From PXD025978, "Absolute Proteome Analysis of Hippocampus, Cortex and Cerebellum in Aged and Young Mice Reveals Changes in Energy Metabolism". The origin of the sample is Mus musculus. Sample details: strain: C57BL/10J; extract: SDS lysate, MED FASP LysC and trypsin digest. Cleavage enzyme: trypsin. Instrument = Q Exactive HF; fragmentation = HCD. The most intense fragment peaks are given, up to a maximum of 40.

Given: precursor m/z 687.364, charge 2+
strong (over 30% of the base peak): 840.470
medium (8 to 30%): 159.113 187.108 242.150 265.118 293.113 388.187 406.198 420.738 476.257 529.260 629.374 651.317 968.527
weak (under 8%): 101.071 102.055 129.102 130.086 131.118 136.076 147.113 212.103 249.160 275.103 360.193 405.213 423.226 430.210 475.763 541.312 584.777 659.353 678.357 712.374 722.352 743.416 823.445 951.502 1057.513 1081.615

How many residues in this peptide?
12 residues long.

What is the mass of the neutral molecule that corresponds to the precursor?
Computed: 1372.713 Da. Method: (m/z − 1.00728) × 2.

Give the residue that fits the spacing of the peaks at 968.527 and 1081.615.
The observed gap, 113.088, agrees with the residue mass of leucine or isoleucine (L/I), 113.084.

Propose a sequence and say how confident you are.
EYLQPNPASRAK
Reliability: near certain

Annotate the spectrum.
101.07 imm(Q) | 102.06 a1 | 129.10 y1-H2O | 130.09 y1-NH3 | 136.08 imm(Y) | 147.11 y1 | 212.10 internal PN | 242.15 internal LQ | 265.12 a2 | 275.10 b2-H2O | 293.11 b2 | 388.19 b3-H2O | 405.21 internal YLQ | 406.20 b3 | 420.74 y8 2+ | 475.76 y9-H2O 2+ | 476.26 y9-NH3 2+ | 541.31 y10 2+ | 629.37 y6 | 678.36 precursor-H2O 2+ | 743.42 y7 | 823.45 y8-NH3 | 840.47 y8 | 951.50 y9-NH3 | 968.53 y9 | 1081.62 y10

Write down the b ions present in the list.
b2 and b3.

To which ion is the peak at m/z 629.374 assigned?
m/z 629.374 is labelled y6, which refers to the last 6 residues (PASRAK), charge 1+.

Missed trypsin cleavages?
Missed after R10; count 1.